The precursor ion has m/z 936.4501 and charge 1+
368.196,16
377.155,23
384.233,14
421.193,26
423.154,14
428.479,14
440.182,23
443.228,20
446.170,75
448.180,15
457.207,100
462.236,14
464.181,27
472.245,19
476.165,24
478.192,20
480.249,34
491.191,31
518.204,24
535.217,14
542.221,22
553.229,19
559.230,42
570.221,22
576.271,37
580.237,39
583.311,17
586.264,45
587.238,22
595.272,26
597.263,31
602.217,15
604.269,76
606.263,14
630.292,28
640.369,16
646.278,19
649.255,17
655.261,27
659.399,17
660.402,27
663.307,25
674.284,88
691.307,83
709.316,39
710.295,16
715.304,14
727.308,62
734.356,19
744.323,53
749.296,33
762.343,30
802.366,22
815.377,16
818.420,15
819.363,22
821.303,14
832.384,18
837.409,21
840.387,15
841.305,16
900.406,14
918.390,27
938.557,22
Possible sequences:
- NINDFSAGV, 0.99
Mods: none; Elemental formula: C40H61N11O15; Monoisotopic mass: 935.4349 Da; Backbone bonds with an ion: 7 of 8; Source protein: Glutamine synthetase (GLUL, P15104); Organism: Homo sapiens; Precursor neutral mass: 935.443 Da
Peak annotations: 480.249 [y5], 595.272 [y6 +D], 709.316 [y7 +N], 457.207 [b4], 604.269 [b5 +F], 691.307 [b6 +S], 762.343 [b7 +A], 819.363 [b8 +G], 462.236 [y5-H2O], 440.182 [b4-NH3], 586.264 [b5-H2O], 674.284 [b6-NH3], 744.323 [b7-H2O], 576.271 [a5], 663.307 [a6], 734.356 [a7], 464.181 [internal NDFS]

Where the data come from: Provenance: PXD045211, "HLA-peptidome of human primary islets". The sample was obtained from Homo sapiens. Experimental condition: material: pancreatic islets; clinical group: non-diabetic donor; treatment: none (untreated); extract: HLA class I-bound peptides (W6/32 immunoprecipitation). These are peptides measured without any protease digest. Instrument | timsTOF SCP.